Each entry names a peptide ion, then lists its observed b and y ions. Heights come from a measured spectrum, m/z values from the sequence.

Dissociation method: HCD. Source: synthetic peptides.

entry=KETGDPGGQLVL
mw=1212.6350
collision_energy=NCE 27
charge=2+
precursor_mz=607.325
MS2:
132.102; 70 <y1> / 231.170; 220 <y2> / 344.254; 20 <y3> / 359.193; 20 <b3>
371.672; 30 <b8++> / 435.701; 280 <b9++> / 492.243; 619 <b10++> / 531.241; 260 <b5>
541.777; 420 <b11++> / 683.409; 110 <y7> / 685.315; 30 <b7> / 742.337; 40 <b8>
870.395; 679 <b9> / 983.479; 999 <b10> / 1082.548; 130 <b11>
END

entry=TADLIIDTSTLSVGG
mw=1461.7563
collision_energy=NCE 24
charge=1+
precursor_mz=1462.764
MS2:
401.203; 61 <b4> / 514.287; 394 <b5> / 627.371; 424 <b6> / 721.373; 61 <y8>
742.398; 242 <b7> / 836.400; 121 <y9> / 843.446; 757 <b8> / 930.478; 545 <b9>
949.484; 151 <y10> / 1031.526; 454 <b10> / 1144.610; 999 <b11> / 1231.642; 515 <b12>
1330.710; 303 <b13> / 1387.731; 272 <b14>
END

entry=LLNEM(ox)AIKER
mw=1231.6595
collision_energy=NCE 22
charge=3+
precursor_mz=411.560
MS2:
227.175; 100 <b2> / 382.210; 20 <y6++> / 432.257; 20 <y3> / 446.731; 40 <y7++>
503.753; 999 <y8++> / 560.295; 430 <y9++> / 616.378; 20 <y5> / 763.413; 20 <y6>
END

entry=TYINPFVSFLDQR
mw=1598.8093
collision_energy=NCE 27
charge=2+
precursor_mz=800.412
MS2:
175.119; 20 <y1> / 265.118; 779 <b2> / 303.178; 220 <y2> / 378.202; 230 <b3>
418.204; 70 <y3> / 492.245; 180 <b4> / 531.289; 60 <y4> / 554.793; 370 <y9++>
589.298; 20 <b5> / 611.814; 160 <y10++> / 668.356; 20 <y11++> / 678.357; 90 <y5>
736.366; 20 <b6> / 765.389; 470 <y6> / 835.435; 40 <b7> / 864.457; 160 <y7>
1011.526; 100 <y8> / 1108.579; 999 <y9> / 1222.621; 380 <y10> / 1335.706; 120 <y11>
END

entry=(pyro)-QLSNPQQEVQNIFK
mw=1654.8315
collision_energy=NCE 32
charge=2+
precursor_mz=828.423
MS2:
147.113; 410 <y1> / 225.123; 180 <b2> / 294.181; 999 <y2> / 312.155; 120 <b3>
407.265; 170 <y3> / 426.198; 250 <b4> / 521.308; 400 <y4> / 523.251; 150 <b5>
615.828; 939 <y10++> / 649.367; 410 <y5> / 651.310; 80 <b6> / 748.435; 410 <y6>
779.368; 80 <b7> / 877.478; 490 <y7> / 908.411; 100 <b8> / 1005.536; 669 <y8>
1133.595; 180 <y9> / 1230.648; 490 <y10>
END

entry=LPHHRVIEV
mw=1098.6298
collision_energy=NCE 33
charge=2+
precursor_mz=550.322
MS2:
118.086; 40 <y1> / 211.144; 80 <b2> / 243.135; 30 <b4++> / 247.129; 20 <y2>
308.195; 70 <y5++> / 321.185; 30 <b5++> / 348.203; 100 <b3> / 370.719; 190 <b6++>
376.724; 100 <y6++> / 427.261; 70 <b7++> / 445.254; 999 <y7++> / 491.783; 80 <b8++>
493.780; 509 <y8++> / 615.382; 160 <y5> / 740.431; 40 <b6> / 752.441; 819 <y6>
853.516; 20 <b7> / 889.500; 480 <y7> / 986.553; 110 <y8>
END

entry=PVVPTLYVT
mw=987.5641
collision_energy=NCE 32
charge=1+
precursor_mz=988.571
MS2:
197.128; 999 <b2> / 219.134; 60 <y2> / 296.197; 709 <b3> / 382.197; 40 <y3>
393.250; 170 <b4> / 494.297; 180 <b5> / 495.281; 20 <y4> / 607.381; 250 <b6>
693.382; 410 <y6> / 770.445; 250 <b7> / 792.450; 70 <y7> / 869.513; 60 <b8>
END

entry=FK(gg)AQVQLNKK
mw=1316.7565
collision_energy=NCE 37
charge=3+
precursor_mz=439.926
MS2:
147.113; 370 <y1> / 275.208; 659 <y2> / 295.158; 70 <b4++> / 389.251; 909 <y3>
390.214; 490 <b2> / 461.251; 450 <b3> / 464.782; 160 <y8++> / 502.335; 999 <y4>
586.333; 70 <b9++> / 589.309; 509 <b4> / 630.393; 480 <y5> / 688.378; 150 <b5>
729.462; 460 <y6> / 857.520; 110 <y7> / 928.557; 310 <y8>
END

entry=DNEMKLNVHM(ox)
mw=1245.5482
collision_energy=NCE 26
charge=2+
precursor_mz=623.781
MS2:
166.053; 455 <y1> / 230.077; 367 <b2> / 303.112; 779 <y2> / 359.120; 823 <b3>
379.205; 29 <y6++> / 402.181; 132 <y3> / 444.725; 162 <y7++> / 490.160; 220 <b4>
509.246; 323 <y8++> / 516.224; 382 <y4> / 541.258; 999 <b9++> / 566.268; 823 <y9++>
629.308; 720 <y5> / 731.339; 191 <b6> / 757.403; 485 <y6> / 845.382; 118 <b7>
888.443; 397 <y7> / 944.451; 573 <b8> / 1017.486; 103 <y8> / 1081.510; 235 <b9>
END

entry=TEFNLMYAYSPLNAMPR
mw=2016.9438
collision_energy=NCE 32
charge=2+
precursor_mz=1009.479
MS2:
175.119; 50 <y1> / 231.098; 280 <b2> / 272.172; 230 <y2> / 378.166; 110 <b3>
403.212; 90 <y3> / 474.249; 80 <y4> / 492.209; 150 <b4> / 605.293; 210 <b5>
736.333; 40 <b6> / 798.429; 440 <y7> / 885.461; 579 <y8> / 899.397; 20 <b7>
970.434; 20 <b8> / 1048.524; 719 <y9> / 1119.562; 809 <y10> / 1282.625; 999 <y11>
1413.665; 679 <y12> / 1526.749; 120 <y13> / 1640.792; 60 <y14>
END

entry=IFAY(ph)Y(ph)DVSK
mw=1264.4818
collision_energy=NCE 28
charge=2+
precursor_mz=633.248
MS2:
147.113; 140 <y1> / 234.145; 90 <y2> / 261.160; 270 <b2> / 332.197; 60 <b3>
333.213; 80 <y3> / 448.240; 20 <y4> / 467.653; 30 <y6++> / 503.172; 280 <y7++>
576.706; 549 <y8++> / 691.270; 120 <y5> / 934.299; 310 <y6> / 1005.337; 999 <y7>
1152.405; 220 <y8>
END